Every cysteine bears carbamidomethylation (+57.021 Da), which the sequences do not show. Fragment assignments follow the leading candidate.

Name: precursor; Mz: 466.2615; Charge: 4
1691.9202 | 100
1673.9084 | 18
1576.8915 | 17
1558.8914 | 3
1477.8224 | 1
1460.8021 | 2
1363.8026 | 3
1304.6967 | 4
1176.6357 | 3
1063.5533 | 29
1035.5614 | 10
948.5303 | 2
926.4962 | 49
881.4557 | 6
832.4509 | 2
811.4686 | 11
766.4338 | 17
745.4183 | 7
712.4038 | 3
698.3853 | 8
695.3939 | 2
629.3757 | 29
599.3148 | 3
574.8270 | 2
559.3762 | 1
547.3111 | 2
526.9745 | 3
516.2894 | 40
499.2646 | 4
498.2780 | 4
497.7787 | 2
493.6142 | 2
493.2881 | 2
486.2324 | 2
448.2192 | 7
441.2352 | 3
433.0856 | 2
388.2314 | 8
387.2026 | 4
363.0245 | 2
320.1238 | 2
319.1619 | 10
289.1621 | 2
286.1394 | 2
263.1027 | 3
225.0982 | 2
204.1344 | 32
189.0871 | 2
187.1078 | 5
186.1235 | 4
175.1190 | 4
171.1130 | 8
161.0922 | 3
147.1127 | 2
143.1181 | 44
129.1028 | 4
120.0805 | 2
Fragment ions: 175.1190 -> y_1; 289.1621 -> y_2; 388.2314 -> y_3; 516.2894 -> y_4; 629.3757 -> y_5; 766.4338 -> y_6; 881.4557 -> y_7; 441.2352 -> y_7^2; 497.7787 -> y_8^2; 547.3111 -> y_9^2; 1477.8224 -> y_12; 1576.8915 -> y_13; 1691.9202 -> y_14; 171.1130 -> b_2; 286.1394 -> b_3; 498.2780 -> y_4-18; 499.2646 -> y_4-17; 1460.8021 -> y_12-17; 1558.8914 -> y_13-18; 1673.9084 -> y_14-18; 143.1181 -> a_2; 486.2324 -> internal DVDR
Top hit: GLDVDRLVIDHIQVNR, 0.99
Mods: none
Precursor error: -0.1 ppm
Precursor neutral mass: 1861.017 Da
Stretches of unproven order: G1-L2, D5-L7

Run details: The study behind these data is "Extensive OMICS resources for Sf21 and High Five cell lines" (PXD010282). The study's record names Spodoptera frugiperda and Trichoplusia ni. Experimental condition: strain: High Five; material: cells; extract: tryptic peptides, high pH reversed-phase prefractionated; method: MaxQuant Andromeda peak list, HCD FTMS. Enzymatic digestion was performed using trypsin. Fragment m/z values are singly charged equivalents where a charge could be assigned, and as recorded otherwise.